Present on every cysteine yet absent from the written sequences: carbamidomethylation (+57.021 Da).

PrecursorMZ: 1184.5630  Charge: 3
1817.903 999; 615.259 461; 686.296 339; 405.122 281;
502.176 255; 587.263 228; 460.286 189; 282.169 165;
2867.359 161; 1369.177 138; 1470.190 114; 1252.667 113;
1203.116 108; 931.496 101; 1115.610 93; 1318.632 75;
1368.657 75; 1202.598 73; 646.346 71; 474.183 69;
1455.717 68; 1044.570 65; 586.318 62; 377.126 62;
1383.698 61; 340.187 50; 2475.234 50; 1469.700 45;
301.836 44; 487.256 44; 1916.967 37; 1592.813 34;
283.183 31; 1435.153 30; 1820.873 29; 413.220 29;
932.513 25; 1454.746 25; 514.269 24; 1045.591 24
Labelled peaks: 460.286 = y4, 646.346 = y6, 931.496 = y8, 1044.570 = y9, 1115.610 = y10, 1252.667 = y11, 1383.698 = y12, 1454.746 = y13, 1817.903 = y16, 1916.967 = y17, 405.122 = b3, 502.176 = b4, 615.259 = b5, 686.296 = b6, 514.269 = y9-NH3²⁺, 377.126 = a3, 587.263 = a5, 340.187 = internal-PEL, 413.220 = internal-PIAM, 487.256 = internal-PELF, 586.318 = internal-PELFV
Best hit: CN[Ammonia-loss]FPIAMTCAPELFVPEHAMHALWVADTALR (0.40)
Precursor neutral mass: 3550.667 Da

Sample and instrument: Species: Sordaria macrospora. Proteogenomics study refining the genome annotation of the model fungus Sordaria macrospora by combining database searches, six-frame translation and de novo peptide sequencing. Wild-type mycelium was grown in different media (BMM, CM, SWG) and for different times (2 to 7 days) to cover developmental and physiological states, including detection of A-to-I RNA editing events. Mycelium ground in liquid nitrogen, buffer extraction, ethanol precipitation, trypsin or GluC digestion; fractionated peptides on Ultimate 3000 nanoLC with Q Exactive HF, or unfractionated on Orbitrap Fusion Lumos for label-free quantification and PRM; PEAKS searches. Recorded for this sample: strain: R19027 (wild type); genotype: wild type; genome: PRJNA391581; material: mycelium; time: 7 days; medium: BMM liquid medium; method: trypsin digestion, pH 8. The digest was prepared with trypsin.